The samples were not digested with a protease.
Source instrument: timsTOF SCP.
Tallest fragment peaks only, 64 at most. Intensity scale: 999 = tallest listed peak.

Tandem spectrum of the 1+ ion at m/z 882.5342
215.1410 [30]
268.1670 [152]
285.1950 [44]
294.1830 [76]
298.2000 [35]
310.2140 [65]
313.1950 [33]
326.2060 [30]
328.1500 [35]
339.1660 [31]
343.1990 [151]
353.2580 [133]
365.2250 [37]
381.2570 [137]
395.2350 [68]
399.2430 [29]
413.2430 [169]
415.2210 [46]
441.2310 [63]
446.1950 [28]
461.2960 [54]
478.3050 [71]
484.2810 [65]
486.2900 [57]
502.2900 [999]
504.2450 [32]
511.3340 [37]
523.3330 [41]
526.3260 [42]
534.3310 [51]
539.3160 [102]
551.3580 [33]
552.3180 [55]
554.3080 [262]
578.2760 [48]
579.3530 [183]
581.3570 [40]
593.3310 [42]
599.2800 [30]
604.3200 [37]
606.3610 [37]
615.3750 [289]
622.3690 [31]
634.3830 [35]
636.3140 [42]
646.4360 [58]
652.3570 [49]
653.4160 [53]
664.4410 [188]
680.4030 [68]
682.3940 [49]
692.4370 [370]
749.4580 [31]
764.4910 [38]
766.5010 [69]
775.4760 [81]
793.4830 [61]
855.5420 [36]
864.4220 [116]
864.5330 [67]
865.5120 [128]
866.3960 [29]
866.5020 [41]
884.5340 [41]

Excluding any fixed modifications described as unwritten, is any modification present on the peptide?
No, nothing to report.

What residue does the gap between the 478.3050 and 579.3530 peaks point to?
The separation is 101.0480, consistent with threonine (T) at residue mass 101.0477.

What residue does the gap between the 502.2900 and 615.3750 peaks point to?
Peak-to-peak difference 113.0850; matches leucine or isoleucine (L/I), residue mass 113.0841.

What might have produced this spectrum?
GPLLPTLTA (firm, 99%)

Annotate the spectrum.
215.1410 (internal TL), 268.1670 (b3), 413.2430 (internal PTLT), 478.3050 (b5), 484.2810 (y5-H2O), 502.2900 (y5), 551.3580 (a6), 579.3530 (b6), 615.3750 (y6), 664.4410 (a7), 692.4370 (b7), 775.4760 (b8-H2O), 793.4830 (b8), 865.5120 (prec-NH3), 866.5020 (prec-NH3 M+1)

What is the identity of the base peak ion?
At m/z 502.2900 the ion is y5, which denotes the last 5 residues (PTLTA), charge 1+.

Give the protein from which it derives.
Epithelial splicing regulatory protein 2 (ESRP2, Q9H6T0), residues 451 to 459.

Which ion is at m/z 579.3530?
The peak at m/z 579.3530 belongs to b6, i.e. the first 6 residues (GPLLPT), charge 1+.

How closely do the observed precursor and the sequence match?
m/z calculated: 882.5295. Resulting error: +5.3 ppm.